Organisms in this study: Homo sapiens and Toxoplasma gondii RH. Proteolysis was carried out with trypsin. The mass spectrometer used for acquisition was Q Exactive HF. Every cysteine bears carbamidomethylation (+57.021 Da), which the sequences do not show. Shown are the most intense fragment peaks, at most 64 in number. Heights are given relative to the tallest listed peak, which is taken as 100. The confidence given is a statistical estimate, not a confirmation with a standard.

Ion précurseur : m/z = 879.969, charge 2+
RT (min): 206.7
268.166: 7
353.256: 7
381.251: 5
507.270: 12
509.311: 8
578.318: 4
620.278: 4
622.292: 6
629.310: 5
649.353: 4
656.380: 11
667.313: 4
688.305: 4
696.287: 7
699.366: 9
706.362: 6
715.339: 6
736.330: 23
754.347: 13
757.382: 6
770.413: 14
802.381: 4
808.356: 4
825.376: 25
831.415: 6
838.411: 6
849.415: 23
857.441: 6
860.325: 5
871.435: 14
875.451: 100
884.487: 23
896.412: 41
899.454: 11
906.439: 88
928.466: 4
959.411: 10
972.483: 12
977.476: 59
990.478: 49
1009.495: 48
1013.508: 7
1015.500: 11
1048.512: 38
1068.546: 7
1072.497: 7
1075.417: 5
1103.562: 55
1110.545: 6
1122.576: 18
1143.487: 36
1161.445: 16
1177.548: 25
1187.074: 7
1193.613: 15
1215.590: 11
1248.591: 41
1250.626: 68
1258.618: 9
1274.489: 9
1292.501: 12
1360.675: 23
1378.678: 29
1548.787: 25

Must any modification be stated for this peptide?
No, none.

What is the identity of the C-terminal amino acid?
Residue: lysine (K).

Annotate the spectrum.
875.451 y(9) | 1250.626 y(12) | 1103.562 y(11) | 990.478 y(10) | 1378.678 y(13) | 1548.787 y(15) | 884.487 b(8) | 1360.675 y(13)-H2O | 507.270 y(5) | 656.380 b(6) | 509.311 b(5) | 268.166 b(3) | 353.256 a(4) | 857.441 y(9)-H2O | 381.251 b(4) | 649.353 y(7) | 578.318 y(6)

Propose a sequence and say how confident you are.
* PLGLQFLDPEAATGTTK	confident